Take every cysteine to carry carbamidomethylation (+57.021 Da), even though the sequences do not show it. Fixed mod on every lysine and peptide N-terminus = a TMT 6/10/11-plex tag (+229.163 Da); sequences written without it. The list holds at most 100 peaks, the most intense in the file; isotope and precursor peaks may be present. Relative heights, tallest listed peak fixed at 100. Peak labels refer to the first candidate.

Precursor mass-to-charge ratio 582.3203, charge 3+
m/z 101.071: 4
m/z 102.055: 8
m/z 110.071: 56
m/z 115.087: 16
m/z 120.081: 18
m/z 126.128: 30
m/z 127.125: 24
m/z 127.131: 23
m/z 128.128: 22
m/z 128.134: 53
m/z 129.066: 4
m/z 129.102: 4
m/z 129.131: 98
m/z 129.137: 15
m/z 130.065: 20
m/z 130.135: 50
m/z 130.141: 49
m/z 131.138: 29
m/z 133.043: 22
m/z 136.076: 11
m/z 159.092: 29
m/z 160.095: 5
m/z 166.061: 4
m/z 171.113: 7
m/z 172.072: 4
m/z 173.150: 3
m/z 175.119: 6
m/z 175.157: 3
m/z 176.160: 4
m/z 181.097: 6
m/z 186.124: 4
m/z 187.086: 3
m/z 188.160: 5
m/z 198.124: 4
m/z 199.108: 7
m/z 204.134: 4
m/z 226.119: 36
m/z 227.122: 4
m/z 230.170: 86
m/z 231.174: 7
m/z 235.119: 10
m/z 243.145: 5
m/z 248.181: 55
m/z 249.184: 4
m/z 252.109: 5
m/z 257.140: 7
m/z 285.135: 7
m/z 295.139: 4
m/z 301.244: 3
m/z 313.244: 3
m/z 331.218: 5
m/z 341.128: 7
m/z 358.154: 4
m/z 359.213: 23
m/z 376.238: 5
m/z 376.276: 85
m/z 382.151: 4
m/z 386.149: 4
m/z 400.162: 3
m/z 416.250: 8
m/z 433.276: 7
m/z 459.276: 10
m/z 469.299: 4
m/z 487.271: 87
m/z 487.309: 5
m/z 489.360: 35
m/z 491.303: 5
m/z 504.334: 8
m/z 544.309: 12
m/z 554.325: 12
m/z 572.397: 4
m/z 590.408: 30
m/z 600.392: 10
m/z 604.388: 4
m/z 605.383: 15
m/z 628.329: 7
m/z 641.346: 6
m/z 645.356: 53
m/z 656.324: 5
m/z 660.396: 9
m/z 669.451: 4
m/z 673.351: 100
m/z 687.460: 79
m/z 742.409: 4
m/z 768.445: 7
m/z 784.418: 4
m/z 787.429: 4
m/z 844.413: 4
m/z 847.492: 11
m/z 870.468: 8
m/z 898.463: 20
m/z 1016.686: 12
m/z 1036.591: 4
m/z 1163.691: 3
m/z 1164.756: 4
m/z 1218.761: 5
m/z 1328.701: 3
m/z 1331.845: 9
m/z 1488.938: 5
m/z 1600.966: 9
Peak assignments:
y(1) +K	376.276
y(2) +I	489.360
y(3) +T	590.408
y(4) +P	687.460
y(5) +C	847.492
b(1) +E	359.213
b(2) +Q	487.271
b(3) +W	673.351
b(5) +PQ	898.463
y(3)-H2O	572.397
y(4)-H2O	669.451
b(3)-NH3	656.324
a(1)	331.218
a(2)	459.276
a(3)	645.356
a(5)	870.468
int. PT-CO	171.113
int. PT-H2O	181.097
int. PQ-CO	198.124
int. PT	199.108
int. PQ	226.119
int. PQC	386.149
immonium Q	101.071
immonium E	102.055
immonium C(cam)	133.043
immonium W	159.092
tag ion	230.170
reporter	126.128
reporter	127.125
reporter	127.131
reporter	128.128
reporter	128.134
reporter	129.131
reporter	129.137
reporter	130.135
reporter	130.141
reporter	131.138
immonium W 13C	160.095
int. PQ 13C	227.122
tag ion 13C	231.174
Potential peptides:
1. EQWPQCPTIK | almost certain
Modified residues: only the fixed ones; Molecular formula: C73[13C]8H127N17[15N]2O21S; Backbone bonds with an ion: 8 of 9; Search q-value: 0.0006; Protein's organism: Homo sapiens

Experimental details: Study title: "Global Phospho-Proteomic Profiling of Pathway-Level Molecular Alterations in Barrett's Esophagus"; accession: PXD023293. Species of origin: Homo sapiens. Sample conditions: material: esophageal biopsy; multiplexed: Barrett's esophagus, paired adjacent normal and non-Barrett's control biopsies. Protein cleavage by trypsin. Data were collected on Q Exactive HF-X. Where isotope peaks gave a fragment's charge, it was converted to its singly charged m/z.